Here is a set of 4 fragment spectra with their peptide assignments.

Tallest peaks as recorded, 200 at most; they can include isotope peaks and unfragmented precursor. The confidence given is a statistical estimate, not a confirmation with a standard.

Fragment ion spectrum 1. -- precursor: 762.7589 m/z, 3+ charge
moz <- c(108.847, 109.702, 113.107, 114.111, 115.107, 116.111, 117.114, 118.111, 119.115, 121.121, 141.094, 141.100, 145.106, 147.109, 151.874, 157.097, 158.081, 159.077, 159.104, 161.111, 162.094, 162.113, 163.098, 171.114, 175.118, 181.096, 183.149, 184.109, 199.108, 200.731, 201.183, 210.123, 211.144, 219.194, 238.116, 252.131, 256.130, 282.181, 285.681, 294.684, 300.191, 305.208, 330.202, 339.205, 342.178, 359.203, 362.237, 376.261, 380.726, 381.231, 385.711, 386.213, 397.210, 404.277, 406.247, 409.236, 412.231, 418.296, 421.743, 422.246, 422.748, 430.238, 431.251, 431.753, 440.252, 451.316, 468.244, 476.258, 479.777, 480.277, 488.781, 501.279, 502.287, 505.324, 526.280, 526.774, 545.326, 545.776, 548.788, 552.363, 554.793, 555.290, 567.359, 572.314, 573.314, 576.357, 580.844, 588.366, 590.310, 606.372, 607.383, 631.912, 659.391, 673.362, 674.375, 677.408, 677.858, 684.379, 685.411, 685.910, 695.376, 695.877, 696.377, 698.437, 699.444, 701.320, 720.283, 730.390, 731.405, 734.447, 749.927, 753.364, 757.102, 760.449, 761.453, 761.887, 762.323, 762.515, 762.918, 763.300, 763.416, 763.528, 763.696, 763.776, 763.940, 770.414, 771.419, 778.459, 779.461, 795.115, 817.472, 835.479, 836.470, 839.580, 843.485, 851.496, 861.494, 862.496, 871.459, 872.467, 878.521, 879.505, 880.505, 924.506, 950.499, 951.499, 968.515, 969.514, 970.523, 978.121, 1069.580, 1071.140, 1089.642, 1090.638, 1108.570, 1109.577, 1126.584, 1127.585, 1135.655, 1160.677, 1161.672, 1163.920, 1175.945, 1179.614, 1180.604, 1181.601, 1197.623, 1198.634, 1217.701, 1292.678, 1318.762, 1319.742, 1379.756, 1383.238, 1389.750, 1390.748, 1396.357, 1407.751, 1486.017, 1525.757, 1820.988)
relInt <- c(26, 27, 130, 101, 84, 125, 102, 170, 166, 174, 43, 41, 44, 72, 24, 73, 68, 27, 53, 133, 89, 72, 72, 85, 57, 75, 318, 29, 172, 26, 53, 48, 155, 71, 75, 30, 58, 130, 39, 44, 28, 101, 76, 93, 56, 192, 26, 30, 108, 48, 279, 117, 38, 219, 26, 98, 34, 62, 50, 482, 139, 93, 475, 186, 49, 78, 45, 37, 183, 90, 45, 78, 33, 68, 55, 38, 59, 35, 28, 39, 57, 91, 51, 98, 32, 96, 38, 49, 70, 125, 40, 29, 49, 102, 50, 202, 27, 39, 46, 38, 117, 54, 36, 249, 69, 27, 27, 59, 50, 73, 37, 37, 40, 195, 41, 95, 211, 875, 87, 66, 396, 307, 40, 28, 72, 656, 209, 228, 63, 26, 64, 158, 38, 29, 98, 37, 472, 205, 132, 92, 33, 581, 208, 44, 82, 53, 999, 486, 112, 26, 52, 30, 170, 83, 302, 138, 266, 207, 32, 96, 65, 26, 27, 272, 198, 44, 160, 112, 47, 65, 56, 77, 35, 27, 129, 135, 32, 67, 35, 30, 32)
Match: (+304.21)-VTTATTPIAGTPTPTAAAPSR [99%]
Calculated monoisotopic mass: 2285.2534 Da
Intensity explained: 59%
Cleavages seen: 18 of 20
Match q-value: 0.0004
Species: Phaeodactylum tricornutum
Annotation:
175.12	y1+
359.20	y3+
430.24	y4+
501.28	y5+
572.31	y6+
673.36	y7+
770.41	y8+
385.71	y8++
871.46	y9+
968.52	y10+
1126.58	y12+
1197.62	y13+
1407.75	y15+
404.28	b1+
505.32	b2+
606.37	b3+
677.41	b4+
778.46	b5+
879.51	b6+
1089.64	b8+
1160.68	b9+
1217.70	b10+
1318.76	b11+
342.18	y3-NH3+
412.23	y4-H2O+
555.29	y6-NH3+
950.50	y10-H2O+
526.28	y11-H2O++
526.77	y11-NH3++
1108.57	y12-H2O+
554.79	y12-H2O++
1179.61	y13-H2O+
590.31	y13-H2O++
1292.68	y14-H2O+
1389.75	y15-H2O+
1390.75	y15-NH3+
695.38	y15-H2O++
588.37	b3-H2O+
760.45	b5-H2O+
861.49	b6-H2O+
159.08	internal GT
171.11	internal TP-CO
181.10	internal TP-H2O
183.15	internal PI-CO
199.11	internal TP
211.14	internal PI
238.12	internal GTP-H2O
256.13	internal GTP
282.18	internal PIA
397.21	internal TPTP
440.25	internal PIAGT
468.24	internal PTPTA
113.11	reporter
114.11	reporter
115.11	reporter
116.11	reporter
117.11	reporter
118.11	reporter
119.12	reporter
121.12	reporter
386.21	y8++ isotope
502.29	y5+ isotope
573.31	y6+ isotope
695.88	y15-H2O++ isotope
696.38	y15-H2O++ 2nd isotope
761.45	b5-H2O+ isotope
771.42	y8+ isotope
779.46	b5+ isotope
862.50	b6-H2O+ isotope
872.47	y9+ isotope
880.51	b6+ isotope
951.50	y10-H2O+ isotope
969.51	y10+ isotope
970.52	y10+ 2nd isotope
1090.64	b8+ isotope
1109.58	y12-H2O+ isotope
1127.59	y12+ isotope
1161.67	b9+ isotope
1198.63	y13+ isotope

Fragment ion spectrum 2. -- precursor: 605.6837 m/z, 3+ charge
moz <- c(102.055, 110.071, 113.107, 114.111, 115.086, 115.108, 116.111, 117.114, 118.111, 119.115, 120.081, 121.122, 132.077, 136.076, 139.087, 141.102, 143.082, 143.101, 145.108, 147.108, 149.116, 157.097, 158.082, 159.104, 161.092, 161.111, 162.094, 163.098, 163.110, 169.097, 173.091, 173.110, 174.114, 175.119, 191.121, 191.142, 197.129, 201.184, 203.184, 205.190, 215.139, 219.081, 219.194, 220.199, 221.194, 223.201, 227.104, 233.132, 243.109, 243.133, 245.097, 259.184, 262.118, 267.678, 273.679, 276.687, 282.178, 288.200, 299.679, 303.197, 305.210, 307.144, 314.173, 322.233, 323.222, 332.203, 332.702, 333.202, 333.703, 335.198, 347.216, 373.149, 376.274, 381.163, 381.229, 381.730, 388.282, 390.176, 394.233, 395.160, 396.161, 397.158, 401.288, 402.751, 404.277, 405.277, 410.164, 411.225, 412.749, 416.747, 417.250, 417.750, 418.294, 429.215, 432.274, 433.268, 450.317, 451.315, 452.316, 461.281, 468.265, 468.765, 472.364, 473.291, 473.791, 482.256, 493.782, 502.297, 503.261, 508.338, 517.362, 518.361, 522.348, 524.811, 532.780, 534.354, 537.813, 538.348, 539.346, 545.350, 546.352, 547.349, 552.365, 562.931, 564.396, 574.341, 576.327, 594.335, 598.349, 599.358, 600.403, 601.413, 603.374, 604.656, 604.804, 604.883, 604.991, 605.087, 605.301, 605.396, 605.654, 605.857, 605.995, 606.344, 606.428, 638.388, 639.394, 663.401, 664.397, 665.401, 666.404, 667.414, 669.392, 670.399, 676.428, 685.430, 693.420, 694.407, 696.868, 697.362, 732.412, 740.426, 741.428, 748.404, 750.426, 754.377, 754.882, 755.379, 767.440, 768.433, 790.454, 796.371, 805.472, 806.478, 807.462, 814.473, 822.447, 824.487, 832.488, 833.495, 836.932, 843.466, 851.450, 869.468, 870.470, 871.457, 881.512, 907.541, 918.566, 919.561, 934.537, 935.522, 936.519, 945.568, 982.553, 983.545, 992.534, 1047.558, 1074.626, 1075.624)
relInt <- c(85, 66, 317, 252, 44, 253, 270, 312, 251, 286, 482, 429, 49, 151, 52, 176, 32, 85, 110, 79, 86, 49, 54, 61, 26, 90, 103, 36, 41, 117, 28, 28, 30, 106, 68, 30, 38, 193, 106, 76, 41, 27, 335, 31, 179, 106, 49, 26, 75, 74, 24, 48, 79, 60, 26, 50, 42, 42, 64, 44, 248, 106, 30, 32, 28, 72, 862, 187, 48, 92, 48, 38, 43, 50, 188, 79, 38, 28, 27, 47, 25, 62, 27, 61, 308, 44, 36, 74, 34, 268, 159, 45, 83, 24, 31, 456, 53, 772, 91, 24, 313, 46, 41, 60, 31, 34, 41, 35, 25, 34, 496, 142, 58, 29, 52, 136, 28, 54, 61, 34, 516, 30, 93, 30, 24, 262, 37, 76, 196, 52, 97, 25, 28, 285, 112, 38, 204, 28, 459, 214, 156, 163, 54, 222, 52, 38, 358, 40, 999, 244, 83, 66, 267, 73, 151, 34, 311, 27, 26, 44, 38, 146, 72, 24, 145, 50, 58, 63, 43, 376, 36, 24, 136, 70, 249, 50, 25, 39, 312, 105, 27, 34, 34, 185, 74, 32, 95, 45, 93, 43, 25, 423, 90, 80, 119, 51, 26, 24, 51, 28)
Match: (+304.21)-QIFNQIQSTK(+304.21) [90%]
Calculated monoisotopic mass: 1814.0512 Da
Intensity explained: 28%
Cleavages seen: 8 of 9
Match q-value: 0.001
Species: Phaeodactylum tricornutum
Annotation:
451.32	y1+
552.37	y2+
276.69	y2++
639.39	y3+
433.27	b1+
546.35	b2+
693.42	b3+
807.46	b4+
935.52	b5+
534.35	y2-H2O+
267.68	y2-H2O++
750.43	y4-NH3+
390.18	internal FNQ
503.26	internal IFNQ
305.21	cleaved tag
113.11	reporter
114.11	reporter
115.11	reporter
116.11	reporter
117.11	reporter
118.11	reporter
119.12	reporter
121.12	reporter
452.32	y1+ isotope
936.52	b5+ isotope

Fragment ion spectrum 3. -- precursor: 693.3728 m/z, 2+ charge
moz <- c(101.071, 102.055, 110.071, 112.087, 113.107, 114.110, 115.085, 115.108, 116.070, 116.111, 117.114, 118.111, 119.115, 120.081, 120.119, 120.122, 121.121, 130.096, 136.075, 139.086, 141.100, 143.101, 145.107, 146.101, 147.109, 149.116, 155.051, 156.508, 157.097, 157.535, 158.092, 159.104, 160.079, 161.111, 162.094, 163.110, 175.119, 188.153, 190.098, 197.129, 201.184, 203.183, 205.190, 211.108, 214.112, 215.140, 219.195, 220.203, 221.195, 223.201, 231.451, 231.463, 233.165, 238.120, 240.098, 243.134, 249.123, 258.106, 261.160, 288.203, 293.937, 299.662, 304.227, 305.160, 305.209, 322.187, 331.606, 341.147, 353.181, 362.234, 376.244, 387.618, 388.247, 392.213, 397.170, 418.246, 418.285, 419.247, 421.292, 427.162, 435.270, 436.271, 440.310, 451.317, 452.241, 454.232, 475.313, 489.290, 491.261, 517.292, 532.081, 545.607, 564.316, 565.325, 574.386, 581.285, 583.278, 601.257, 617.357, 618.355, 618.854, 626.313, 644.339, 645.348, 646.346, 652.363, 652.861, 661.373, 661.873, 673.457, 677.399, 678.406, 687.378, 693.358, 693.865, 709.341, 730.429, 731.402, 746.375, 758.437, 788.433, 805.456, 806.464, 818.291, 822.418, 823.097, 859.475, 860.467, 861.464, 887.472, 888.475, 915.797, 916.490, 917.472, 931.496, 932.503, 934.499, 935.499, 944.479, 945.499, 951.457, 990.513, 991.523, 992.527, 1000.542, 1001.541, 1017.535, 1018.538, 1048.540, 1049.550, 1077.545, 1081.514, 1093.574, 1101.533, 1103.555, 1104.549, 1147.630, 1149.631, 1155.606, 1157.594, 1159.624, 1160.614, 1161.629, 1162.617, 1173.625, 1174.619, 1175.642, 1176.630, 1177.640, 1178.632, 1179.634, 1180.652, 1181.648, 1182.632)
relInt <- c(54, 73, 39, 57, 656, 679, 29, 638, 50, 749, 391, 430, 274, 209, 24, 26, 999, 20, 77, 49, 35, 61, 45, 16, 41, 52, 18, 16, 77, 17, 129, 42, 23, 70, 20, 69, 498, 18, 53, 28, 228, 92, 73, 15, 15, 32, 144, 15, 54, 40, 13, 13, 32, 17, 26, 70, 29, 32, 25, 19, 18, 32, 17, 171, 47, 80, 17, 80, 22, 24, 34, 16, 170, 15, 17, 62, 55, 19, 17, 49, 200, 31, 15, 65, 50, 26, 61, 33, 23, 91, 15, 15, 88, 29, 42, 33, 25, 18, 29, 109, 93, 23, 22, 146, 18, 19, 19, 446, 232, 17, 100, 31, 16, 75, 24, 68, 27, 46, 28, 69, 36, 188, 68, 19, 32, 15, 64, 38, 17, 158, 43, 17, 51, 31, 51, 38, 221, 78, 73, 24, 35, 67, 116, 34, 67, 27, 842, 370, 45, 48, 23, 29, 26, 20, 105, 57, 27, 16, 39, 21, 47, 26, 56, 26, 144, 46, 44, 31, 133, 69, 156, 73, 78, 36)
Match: (+304.21)-M(+15.99)EQLELFR [99%]
Calculated monoisotopic mass: 1384.7327 Da
Intensity explained: 55%
Cleavages seen: 7 of 7
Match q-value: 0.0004
Species: Phaeodactylum tricornutum
Annotation:
175.12	y1+
322.19	y2+
435.27	y3+
564.32	y4+
677.40	y5+
805.46	y6+
934.50	y7+
452.24	b1+
581.29	b2+
709.34	b3+
822.42	b4+
951.46	b5+
158.09	y1-NH3+
305.16	y2-NH3+
418.25	y3-NH3+
788.43	y6-NH3+
916.49	y7-H2O+
917.47	y7-NH3+
517.29	b2-CH4SO+
645.35	b3-CH4SO+
758.44	b4-CH4SO+
887.47	b5-CH4SO+
1147.63	b7-CH4SO+
661.37	p-CH4SO++
101.07	imm Q
102.06	imm E
112.09	imm R-NH3
113.11	reporter
114.11	reporter
115.11	reporter
116.11	reporter
117.11	reporter
118.11	reporter
119.12	reporter
120.12	reporter
120.12	reporter
121.12	reporter
419.25	y3-NH3+ isotope
436.27	y3+ isotope
646.35	b3-CH4SO+ isotope
661.87	p-CH4SO++ isotope
678.41	y5+ isotope
806.46	y6+ isotope
888.48	b5-CH4SO+ isotope
935.50	y7+ isotope

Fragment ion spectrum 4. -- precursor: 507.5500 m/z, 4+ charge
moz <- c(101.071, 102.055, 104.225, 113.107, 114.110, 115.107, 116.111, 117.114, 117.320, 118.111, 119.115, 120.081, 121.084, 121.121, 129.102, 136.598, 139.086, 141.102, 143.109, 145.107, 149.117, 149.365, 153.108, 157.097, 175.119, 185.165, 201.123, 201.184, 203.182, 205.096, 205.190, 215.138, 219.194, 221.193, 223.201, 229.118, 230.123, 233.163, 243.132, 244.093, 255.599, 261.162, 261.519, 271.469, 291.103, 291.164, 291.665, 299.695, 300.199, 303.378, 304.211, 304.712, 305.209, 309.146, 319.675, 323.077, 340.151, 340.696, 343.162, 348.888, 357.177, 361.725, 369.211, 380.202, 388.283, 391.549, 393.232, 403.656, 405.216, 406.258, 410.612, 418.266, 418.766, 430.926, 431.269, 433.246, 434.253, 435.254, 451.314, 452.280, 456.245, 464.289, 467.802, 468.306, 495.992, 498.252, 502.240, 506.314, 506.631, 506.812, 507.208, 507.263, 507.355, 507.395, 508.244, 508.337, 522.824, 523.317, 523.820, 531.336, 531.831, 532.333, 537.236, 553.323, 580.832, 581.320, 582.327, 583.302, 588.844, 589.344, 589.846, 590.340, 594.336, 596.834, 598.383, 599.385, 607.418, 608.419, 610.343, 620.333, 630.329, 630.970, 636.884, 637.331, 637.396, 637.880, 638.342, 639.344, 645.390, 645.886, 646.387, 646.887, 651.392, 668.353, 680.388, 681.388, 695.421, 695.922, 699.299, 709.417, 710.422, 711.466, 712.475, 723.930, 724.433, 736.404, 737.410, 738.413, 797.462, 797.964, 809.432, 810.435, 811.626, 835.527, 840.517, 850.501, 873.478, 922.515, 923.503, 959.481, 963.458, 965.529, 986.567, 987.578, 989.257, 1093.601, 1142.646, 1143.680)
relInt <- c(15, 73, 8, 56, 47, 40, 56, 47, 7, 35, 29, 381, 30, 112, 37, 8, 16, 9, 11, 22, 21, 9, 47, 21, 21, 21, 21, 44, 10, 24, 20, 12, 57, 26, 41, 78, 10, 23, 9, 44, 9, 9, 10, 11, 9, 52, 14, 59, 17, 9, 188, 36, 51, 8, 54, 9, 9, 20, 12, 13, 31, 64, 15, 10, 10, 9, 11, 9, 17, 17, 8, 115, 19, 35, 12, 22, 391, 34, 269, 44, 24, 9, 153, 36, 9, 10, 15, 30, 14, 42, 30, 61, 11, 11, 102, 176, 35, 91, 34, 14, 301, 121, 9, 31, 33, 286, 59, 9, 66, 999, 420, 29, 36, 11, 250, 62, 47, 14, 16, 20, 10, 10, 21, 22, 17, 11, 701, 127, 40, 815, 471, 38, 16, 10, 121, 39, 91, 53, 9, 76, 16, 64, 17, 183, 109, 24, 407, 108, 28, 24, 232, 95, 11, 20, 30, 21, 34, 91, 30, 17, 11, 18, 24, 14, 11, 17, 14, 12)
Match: (+304.21)-EFGVIDQVLDK(+304.21)R [99%]
Calculated monoisotopic mass: 2026.1672 Da
Intensity explained: 68%
Cleavages seen: 11 of 11
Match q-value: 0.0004
Species: Phaeodactylum tricornutum
Annotation:
175.12	y1+
607.42	y2+
304.21	y2++
361.73	y3++
835.53	y4+
418.27	y4++
467.80	y5++
531.83	y6++
589.34	y7++
393.23	y7+++
645.89	y8++
430.93	y8+++
695.42	y9++
723.93	y10++
797.46	y11++
434.25	b1+
581.32	b2+
638.34	b3+
737.41	b4+
850.50	b5+
965.53	b6+
522.82	y6-H2O++
523.32	y6-NH3++
580.83	y7-NH3++
636.88	y8-H2O++
620.33	b3-H2O+
406.26	a1+
553.32	a2+
610.34	a3+
709.42	a4+
129.10	internal GV-CO
157.10	internal GV
201.12	internal ID-CO
205.10	internal FG
229.12	internal ID
244.09	internal DQ
343.16	internal DQV
357.18	internal IDQ
456.25	internal VIDQ
101.07	imm Q
102.06	imm E
305.21	cleaved tag
113.11	reporter
114.11	reporter
115.11	reporter
116.11	reporter
117.11	reporter
118.11	reporter
119.12	reporter
121.12	reporter
230.12	internal ID isotope
304.71	y2++ isotope
418.77	y4++ isotope
435.25	b1+ isotope
468.31	y5++ isotope
523.82	y6-NH3++ isotope
532.33	y6++ isotope
582.33	b2+ isotope
589.85	y7++ isotope
608.42	y2+ isotope
639.34	b3+ isotope
646.39	y8++ isotope
646.89	y8++ 2nd isotope
695.92	y9++ isotope
710.42	a4+ isotope
724.43	y10++ isotope
738.41	b4+ isotope
797.96	y11++ isotope

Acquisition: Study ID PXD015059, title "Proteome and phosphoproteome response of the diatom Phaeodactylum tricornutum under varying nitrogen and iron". organism=Phaeodactylum tricornutum. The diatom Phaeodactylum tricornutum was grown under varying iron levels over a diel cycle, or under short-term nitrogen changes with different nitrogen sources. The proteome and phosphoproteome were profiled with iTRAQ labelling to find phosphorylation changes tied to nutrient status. The proteins were cleaved with trypsin. The measurements were made on LTQ Orbitrap Velos.